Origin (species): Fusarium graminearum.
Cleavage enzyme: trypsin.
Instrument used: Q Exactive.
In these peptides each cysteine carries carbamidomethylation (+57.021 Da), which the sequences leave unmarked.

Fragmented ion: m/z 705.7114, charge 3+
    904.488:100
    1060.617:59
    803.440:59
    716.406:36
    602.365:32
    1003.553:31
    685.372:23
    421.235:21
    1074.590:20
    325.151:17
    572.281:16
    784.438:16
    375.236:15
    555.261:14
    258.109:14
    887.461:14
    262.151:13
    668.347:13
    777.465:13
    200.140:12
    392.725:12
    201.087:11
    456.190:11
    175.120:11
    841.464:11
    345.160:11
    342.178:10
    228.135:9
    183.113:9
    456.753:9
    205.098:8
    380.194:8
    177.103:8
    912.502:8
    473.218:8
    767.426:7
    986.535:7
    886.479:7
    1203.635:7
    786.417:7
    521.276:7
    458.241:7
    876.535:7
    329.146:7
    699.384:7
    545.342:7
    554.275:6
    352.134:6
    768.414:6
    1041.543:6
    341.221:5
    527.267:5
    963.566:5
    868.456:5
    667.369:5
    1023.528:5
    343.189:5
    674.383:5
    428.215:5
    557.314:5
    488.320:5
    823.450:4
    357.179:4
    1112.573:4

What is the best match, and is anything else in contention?
QVNMVLVGAEAVTSNGGIISR
Match confidence: 99%

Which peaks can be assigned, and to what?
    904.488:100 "y9"
    1060.617:59 "unassigned"
    803.440:59 "y8"
    716.406:36 "y7"
    602.365:32 "y6"
    1003.553:31 "y10"
    685.372:23 "b6"
    421.235:21 "unassigned"
    1074.590:20 "y11"
    325.151:17 "b3-NH3"
    572.281:16 "b5"
    784.438:16 "b7"
    375.236:15 "y3"
    555.261:14 "b5-NH3"
    258.109:14 "int(GAE)"
    887.461:14 "y9-NH3"
    262.151:13 "y2"
    668.347:13 "b6-NH3"
    777.465:13 "unassigned"
    200.140:12 "a2"
    392.725:12 "unassigned"
    201.087:11 "int(AE)"
    456.190:11 "b4-NH3"
    175.120:11 "y1"
    841.464:11 "b8"
    345.160:11 "int(VNM)"
    342.178:10 "b3"
    228.135:9 "b2"
    183.113:9 "unassigned"
    456.753:9 "unassigned"
    205.098:8 "unassigned"
    380.194:8 "unassigned"
    177.103:8 "unassigned"
    912.502:8 "b9"
    473.218:8 "b4"
    767.426:7 "unassigned"
    986.535:7 "y10-NH3"
    886.479:7 "y9-H2O"
    1203.635:7 "y12"
    786.417:7 "y8-NH3"
    521.276:7 "unassigned"
    458.241:7 "int(NMVL)"
    876.535:7 "unassigned"
    329.146:7 "int(GAEA)"
    699.384:7 "y7-NH3"
    545.342:7 "y5"
    554.275:6 "b5-H2O"
    352.134:6 "unassigned"
    768.414:6 "unassigned"
    1041.543:6 "b10"
    341.221:5 "int(LVGA)"
    527.267:5 "unassigned"
    963.566:5 "unassigned"
    868.456:5 "unassigned"
    667.369:5 "b6-H2O"
    1023.528:5 "b10-H2O"
    343.189:5 "unassigned"
    674.383:5 "unassigned"
    428.215:5 "unassigned"
    557.314:5 "unassigned"
    488.320:5 "y4"
    823.450:4 "b8-H2O"
    357.179:4 "int(VGAE)"
    1112.573:4 "b11"

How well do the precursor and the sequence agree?
Computed m/z 705.7124, giving -1.4 ppm error.

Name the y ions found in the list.
y1, y2, y3, y4, y5, y6, y7, y8, y9, y10, y11 and y12.

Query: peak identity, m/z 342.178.
Ion: b3. m/z: 342.178. Corresponds to the first 3 residues (QVN), charge 1+.

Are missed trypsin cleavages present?
It has none.